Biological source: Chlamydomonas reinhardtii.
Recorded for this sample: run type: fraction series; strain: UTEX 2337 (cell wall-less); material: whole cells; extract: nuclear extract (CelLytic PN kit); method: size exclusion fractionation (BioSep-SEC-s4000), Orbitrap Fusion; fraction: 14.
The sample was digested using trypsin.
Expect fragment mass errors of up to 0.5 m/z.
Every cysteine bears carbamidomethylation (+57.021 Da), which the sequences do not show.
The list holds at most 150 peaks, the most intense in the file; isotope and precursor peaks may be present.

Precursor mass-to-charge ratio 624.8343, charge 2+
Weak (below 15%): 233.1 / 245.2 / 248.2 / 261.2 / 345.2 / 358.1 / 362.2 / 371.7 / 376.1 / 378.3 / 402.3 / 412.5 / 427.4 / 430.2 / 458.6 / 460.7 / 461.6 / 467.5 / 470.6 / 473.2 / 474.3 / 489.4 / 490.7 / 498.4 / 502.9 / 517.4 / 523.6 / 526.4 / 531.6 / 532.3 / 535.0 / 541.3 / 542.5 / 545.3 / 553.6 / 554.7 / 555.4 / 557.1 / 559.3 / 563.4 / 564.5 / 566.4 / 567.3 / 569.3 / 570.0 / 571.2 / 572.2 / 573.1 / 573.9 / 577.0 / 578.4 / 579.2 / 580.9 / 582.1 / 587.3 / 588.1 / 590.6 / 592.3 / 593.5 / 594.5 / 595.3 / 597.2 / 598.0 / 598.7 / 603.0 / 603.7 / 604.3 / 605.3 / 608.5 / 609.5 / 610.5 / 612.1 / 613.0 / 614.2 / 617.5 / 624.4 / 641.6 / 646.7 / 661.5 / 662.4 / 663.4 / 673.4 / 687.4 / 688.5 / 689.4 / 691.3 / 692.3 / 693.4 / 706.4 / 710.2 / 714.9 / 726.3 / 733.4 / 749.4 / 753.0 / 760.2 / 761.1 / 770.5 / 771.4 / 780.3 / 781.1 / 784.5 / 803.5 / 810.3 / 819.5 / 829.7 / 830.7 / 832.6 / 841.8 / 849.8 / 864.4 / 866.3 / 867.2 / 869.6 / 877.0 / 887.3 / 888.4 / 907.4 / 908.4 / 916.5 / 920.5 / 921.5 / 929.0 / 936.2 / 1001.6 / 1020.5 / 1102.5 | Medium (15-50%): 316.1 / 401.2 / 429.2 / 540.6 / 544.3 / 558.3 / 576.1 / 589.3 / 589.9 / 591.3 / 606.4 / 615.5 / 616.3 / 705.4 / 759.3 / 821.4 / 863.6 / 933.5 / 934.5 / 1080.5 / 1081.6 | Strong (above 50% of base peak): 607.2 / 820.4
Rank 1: APFIDFPVNTK, probability 99%
PTMs: none | Chemical formula: C60H89N13O16 | Monoisotopic mass: 1247.6550 Da | Error: -0.8 ppm | Backbone bonds with an ion: 9 of 10 | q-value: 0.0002 | Protein: Apple domain-containing protein (CHLRE_09g397660v5, A0A2K3DER4) | Organism: Chlamydomonas reinhardtii | Observed mass: 1247.654 Da
Marked peaks: 820.4 = y7, 705.4 = y6, 589.3 = y10++, 821.4 = y7 13C, 558.3 = y5, 615.5 = parent-H2O++, 933.5 = y8, 544.3 = b5, 1080.5 = y9, 316.1 = b3, 429.2 = b4, 401.2 = a4, 540.6 = y9++, 1081.6 = y9 13C, 934.5 = y8 13C, 691.3 = b6, 559.3 = y5 13C, 706.4 = y6 13C, 545.3 = b5 13C, 362.2 = y3, 248.2 = y2, 430.2 = b4 13C, 1001.6 = b9, 1102.5 = b10, 673.4 = b6-H2O, 687.4 = y6-H2O